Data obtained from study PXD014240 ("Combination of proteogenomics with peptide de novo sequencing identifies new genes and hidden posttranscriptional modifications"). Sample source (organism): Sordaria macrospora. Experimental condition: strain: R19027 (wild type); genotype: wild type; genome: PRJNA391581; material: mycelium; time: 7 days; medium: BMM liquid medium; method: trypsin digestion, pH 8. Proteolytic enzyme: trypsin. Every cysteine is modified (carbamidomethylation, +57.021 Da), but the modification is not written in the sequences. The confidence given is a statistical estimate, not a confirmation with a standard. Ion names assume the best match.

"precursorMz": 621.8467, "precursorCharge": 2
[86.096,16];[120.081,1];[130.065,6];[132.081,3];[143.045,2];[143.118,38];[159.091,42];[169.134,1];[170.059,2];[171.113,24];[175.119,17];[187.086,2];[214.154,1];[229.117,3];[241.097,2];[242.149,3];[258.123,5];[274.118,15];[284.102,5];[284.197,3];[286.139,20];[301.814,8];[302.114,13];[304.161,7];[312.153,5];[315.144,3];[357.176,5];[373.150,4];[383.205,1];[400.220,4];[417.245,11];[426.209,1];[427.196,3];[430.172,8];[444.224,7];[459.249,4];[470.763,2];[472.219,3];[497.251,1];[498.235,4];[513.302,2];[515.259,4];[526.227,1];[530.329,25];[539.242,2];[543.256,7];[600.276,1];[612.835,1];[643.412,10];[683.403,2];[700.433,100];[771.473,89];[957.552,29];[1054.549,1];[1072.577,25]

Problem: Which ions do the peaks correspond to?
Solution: 175.119 (y1 +R), 304.161 (y2 +E), 417.245 (y3 +L), 530.329 (y4 +L), 643.412 (y5 +I), 700.433 (y6 +G), 771.473 (y7 +A), 957.552 (y8 +W), 1072.577 (y9 +D), 171.113 (b2 +GL), 286.139 (b3 +D), 472.219 (b4 +W), 543.256 (b5 +A), 600.276 (b6 +G), 400.220 (y3-NH3), 513.302 (y4-NH3), 683.403 (y6-NH3), 470.763 (y8-NH3++), 143.118 (a2), 444.224 (a4), 515.259 (a5), 612.835 (p-H2O++), 229.117 (int LD), 242.149 (int AGI), 258.123 (int WA), 274.118 (int DW-CO), 284.197 (int GIL), 302.114 (int DW), 315.144 (int WAG), 373.150 (int DWA), 430.172 (int DWAG), 86.096 (imm L/I), 159.091 (imm W)

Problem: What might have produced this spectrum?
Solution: {"GLDWAGILLER": "99%"}